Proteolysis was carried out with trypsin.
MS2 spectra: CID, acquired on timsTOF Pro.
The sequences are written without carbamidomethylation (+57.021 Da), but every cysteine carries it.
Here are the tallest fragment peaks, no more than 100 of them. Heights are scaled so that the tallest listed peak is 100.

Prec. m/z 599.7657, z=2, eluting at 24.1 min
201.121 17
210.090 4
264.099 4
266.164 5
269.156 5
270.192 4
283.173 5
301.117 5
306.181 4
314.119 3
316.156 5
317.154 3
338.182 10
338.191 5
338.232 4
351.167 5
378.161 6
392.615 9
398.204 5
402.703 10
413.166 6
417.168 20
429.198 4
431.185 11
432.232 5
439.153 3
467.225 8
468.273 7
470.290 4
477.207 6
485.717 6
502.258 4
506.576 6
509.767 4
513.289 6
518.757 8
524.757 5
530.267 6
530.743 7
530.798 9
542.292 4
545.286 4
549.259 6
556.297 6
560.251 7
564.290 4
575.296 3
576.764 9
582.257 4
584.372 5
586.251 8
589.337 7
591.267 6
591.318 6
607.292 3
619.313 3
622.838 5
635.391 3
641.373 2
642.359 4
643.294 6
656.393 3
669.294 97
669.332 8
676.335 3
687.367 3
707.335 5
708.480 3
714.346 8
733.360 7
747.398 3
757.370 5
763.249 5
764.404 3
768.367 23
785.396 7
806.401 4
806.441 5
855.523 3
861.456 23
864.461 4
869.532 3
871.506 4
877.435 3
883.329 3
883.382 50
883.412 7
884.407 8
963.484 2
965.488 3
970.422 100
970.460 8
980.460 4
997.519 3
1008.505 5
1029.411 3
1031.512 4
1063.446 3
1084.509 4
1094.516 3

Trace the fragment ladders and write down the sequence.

Neutral mass 1197.517 Da (precursor m/z 599.7657, 2+).

Starting from water plus a proton (19.018), the y series reads from the C-terminus:
y2 338.182: +319.164 = possibly R + Y (order not shown)
y3 467.225: +129.043 = E
y4 582.257: +115.032 = D
y5 669.294: +87.037 = S
y6 768.367: +99.073 = V
y7 883.382: +115.015 = D
y8 970.422: +87.040 = S
End of the y ladder to MH+: 228.10 = possibly D + L/I, or E + V, or M + P, or N + N (order not shown)

We read the b series from the N-terminus, starting from a proton (1.007):
b 316.156: +315.149 = a gap, left open
b 431.185: +115.029 = D

Putting the steps together: <gap 228.10>SDVSDE<gap 319.164>. This is not a full sequence.

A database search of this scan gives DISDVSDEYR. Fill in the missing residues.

The gap of 228.10 is DI, calculated 228.111.
The gap of 319.164 is YR, calculated 319.164.
Whole peptide: calculated 1197.515 Da, measured 1197.517.

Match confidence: firm
Annotated peaks:
- 970.42: y8
- 669.29: y5
- 883.38: y7
- 768.37: y6
- 417.17: internal-DVSD
- 201.12: a2
- 431.19: b4
- 338.18: y2
- 467.23: y3
- 485.72: y8(2+)
- 591.27: precursor-NH3(2+)
- 413.17: b4-H2O
- 477.21: y8-NH3(2+)
- 316.16: b3
- 582.26: y4